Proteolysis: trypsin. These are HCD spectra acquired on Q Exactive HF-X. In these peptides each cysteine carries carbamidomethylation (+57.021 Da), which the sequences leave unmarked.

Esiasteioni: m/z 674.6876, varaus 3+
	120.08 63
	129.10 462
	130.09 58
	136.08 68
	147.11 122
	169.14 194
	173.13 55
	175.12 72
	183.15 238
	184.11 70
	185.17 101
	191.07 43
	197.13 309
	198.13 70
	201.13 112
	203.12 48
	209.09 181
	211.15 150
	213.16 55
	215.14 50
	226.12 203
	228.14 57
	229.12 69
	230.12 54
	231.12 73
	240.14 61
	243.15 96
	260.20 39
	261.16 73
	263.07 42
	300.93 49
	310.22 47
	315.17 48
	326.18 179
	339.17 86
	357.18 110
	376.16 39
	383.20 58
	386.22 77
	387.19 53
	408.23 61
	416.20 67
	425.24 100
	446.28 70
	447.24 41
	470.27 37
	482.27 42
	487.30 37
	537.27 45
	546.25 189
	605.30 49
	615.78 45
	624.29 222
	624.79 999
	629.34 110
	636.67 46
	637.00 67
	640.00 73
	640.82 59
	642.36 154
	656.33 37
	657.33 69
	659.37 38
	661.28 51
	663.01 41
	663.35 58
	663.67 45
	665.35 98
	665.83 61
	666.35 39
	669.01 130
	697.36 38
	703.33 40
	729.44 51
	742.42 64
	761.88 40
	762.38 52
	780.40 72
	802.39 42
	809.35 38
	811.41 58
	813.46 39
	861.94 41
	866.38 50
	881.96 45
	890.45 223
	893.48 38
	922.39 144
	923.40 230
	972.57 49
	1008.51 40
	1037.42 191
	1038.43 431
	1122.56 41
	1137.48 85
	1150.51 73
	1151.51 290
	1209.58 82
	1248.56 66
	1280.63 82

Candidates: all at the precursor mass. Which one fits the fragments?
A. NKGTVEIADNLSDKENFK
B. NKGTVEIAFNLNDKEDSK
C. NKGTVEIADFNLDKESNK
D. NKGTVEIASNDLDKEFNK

Answer: D

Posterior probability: 0.99
Peak identities: 129.10: y1-18, 890.45: y16(2+), 226.12: b2-17, 669.01: parent-17(3+), 147.11: y1, 629.34: b6, 243.15: b2, 1280.63: y11, 1209.58: y10, 261.16: y2, 780.40: y6, 637.00: y17(3+) M+1, 742.42: b7, 120.08: F immonium, 408.23: y3, 640.82: y11(2+), 130.09: y1-17, 811.41: y14(2+), 762.38: y6-18, 605.30: y10(2+), 315.17: b6(2+), 636.67: y17(3+), 537.27: y4, 861.94: y15(2+), 1122.56: y9, 447.24: y7(2+), 1008.51: y8, 761.88: y13(2+), 813.46: b8, 697.36: y12(2+), 893.48: y7
Looks chimeric with: VPLDGGFDCPNR (2+, m/z 673.82): 175.12: y1, 197.13: b2, 310.22: b3, 386.22: y3, 425.24: b4, 482.27: b5, 546.25: y4, 661.28: y5, 922.39: y8, 1037.42: y9, 1150.51: y10